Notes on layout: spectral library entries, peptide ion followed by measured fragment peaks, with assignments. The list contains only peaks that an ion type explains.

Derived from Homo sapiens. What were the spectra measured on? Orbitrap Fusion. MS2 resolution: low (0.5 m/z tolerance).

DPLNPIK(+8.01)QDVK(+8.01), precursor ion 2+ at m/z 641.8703
137.16	69	y1-H2O
155.09	44	y1
185.10	54	a2
195.10	27	b2-H2O
213.09	51	b2
254.21	51	y2
308.18	27	b3-H2O
326.17	47	b3
369.16	26	y3
422.21	16	b4-H2O
440.24	33	b4
497.29	17	y4
584.54	32	y10++
633.40	31	y5
843.51	100	y7
844.52	35	y7 13C
940.53	18	y8-NH3
957.57	29	y8
958.49	15	y8 13C
1029.49	15	b9
Confidence: very strong, 99%

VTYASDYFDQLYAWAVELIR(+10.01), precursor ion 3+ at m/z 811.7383
159.04	66	immonium W
173.13	21	a2
183.13	13	b2-H2O
185.10	41	y1
201.12	19	b2
298.20	22	y2
346.13	16	b3-H2O
411.30	30	y3
435.26	14	b4
522.25	12	b5
540.33	41	y4
541.33	15	y4 13C
637.32	11	b6
639.40	57	y5
640.38	22	y5 13C
710.47	98	y6
711.41	32	y6 13C
782.39	14	b7-H2O
800.33	19	b7
896.57	100	y7
897.50	59	y7 13C
929.31	12	b8-H2O
947.37	14	b8
967.57	78	y8
968.56	49	y8 13C
1130.61	78	y9
1131.59	52	y9 13C
1190.53	18	b10
1191.61	13	b10 13C
1243.67	17	y10
1244.69	13	y10 13C
1303.56	14	b11
Confidence: very strong, 99%

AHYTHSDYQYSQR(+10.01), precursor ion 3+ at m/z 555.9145
181.03	49	a2
185.09	55	y1
209.07	89	b2
305.50	34	b5++
313.14	28	y2
340.05	21	b6-H2O++
400.15	53	y3
406.71	61	b7++
488.12	16	b8++
545.22	23	y4-H2O
563.19	100	y4
564.27	30	y4 13C
597.39	35	y9++
691.31	51	y5
798.32	17	y12++
854.35	56	y6
855.37	16	y6 13C
969.36	30	y7
970.37	17	y7 13C
1056.36	56	y8
1057.45	36	y8 13C
Confidence: very strong, 99%

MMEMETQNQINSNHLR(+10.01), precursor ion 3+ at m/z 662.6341
185.12	77	y1
235.07	91	a2
263.07	37	b2
298.24	34	y2
392.16	40	b3
435.37	25	y3
553.38	28	y9++ or b9-H2O++
618.32	24	y5-H2O
636.39	46	y5
732.44	23	y12++ or y6-H2O
750.42	100	y6
751.43	37	y6 13C
862.52	24	y14++
863.49	64	y7
864.45	37	y7 13C
991.55	43	y8
1088.55	34	y9-NH3
1105.56	46	y9
1106.49	34	y9 13C
Confidence: very strong, 99%

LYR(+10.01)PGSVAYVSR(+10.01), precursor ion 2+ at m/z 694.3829
136.06	33	immonium Y
167.14	13	y1-H2O
185.15	41	y1
249.18	19	a2
254.09	11	y2-H2O
259.08	10	b2-H2O
277.08	10	b2
353.14	6	y3-H2O
425.30	7	b3-H2O
443.26	30	b3
473.16	11	y9++
685.57	32	precursor-H2O++
848.45	9	y8
854.44	19	b8
855.45	9	b8 13C
927.44	7	y9-H2O
945.45	100	y9
946.44	52	y9 13C
989.50	9	a9
999.43	23	b9-H2O
1017.48	22	b9
1018.47	12	b9 13C
1088.58	11	a10
1093.61	11	y10-H2O
1116.59	7	b10
1175.57	10	a11
1185.50	16	b11-H2O
1203.56	9	b11
1204.50	6	b11 13C
Confidence: very strong, 99%